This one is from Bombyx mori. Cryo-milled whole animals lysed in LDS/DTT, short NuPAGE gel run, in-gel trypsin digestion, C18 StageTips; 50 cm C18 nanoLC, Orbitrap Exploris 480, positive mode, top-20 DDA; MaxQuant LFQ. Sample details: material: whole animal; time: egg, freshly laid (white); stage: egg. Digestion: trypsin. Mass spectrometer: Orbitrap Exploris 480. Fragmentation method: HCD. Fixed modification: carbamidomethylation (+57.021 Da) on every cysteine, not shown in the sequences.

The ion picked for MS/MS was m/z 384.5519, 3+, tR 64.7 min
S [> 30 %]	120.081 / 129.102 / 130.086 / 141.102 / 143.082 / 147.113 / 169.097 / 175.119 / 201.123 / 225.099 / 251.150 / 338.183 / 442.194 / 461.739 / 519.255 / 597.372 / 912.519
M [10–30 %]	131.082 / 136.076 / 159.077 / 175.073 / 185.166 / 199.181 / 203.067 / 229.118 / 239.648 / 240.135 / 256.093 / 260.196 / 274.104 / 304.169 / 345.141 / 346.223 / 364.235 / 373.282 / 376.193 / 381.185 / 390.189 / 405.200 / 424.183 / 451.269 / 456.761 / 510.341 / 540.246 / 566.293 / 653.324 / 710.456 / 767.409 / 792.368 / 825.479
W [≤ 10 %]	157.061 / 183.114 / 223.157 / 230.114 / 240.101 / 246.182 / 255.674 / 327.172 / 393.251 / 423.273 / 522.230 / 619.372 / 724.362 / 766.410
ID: PAASDISHLIK [secure, 99%]
Formula: C51H86N14O16; Share of listed intensity explained: 75%; Backbone bonds with an ion: 9 of 10; Source protein: Tetratricopeptide SHNi-TPR domain-containing protein (A0A8R2ALJ9); Location: 379-389; Precursor neutral mass: 1150.634 Da; Order taken from the database: P1-A2
Marked peaks: y(1)-H2O = 129.10, y(1)-NH3 = 130.09, internal AS-CO = 131.08, a(2) = 141.10, internal AA = 143.08, y(1) = 147.11, internal AS = 159.08, b(2) = 169.10, internal SD-CO = 175.07, internal IS-H2O = 183.11, internal IS = 201.12, internal SD = 203.07, internal HL-CO = 223.16, internal SH = 225.10, internal DI = 229.12, internal AAS = 230.11, b(3) = 240.14, internal HL = 251.15, y(4)++ = 255.67, internal ASD-H2O = 256.09, y(2) = 260.20, internal ASD = 274.10, internal ISH = 338.18, internal AASD = 345.14, internal HLI = 364.24, y(3) = 373.28, b(8)-H2O++ = 381.19, b(8)++ = 390.19, b(5)-H2O = 424.18, b(5) = 442.19, internal ISHL = 451.27, y(8)++ = 456.76, y(4) = 510.34, y(5) = 597.37, y(6) = 710.46, y(7) = 825.48, y(8) = 912.52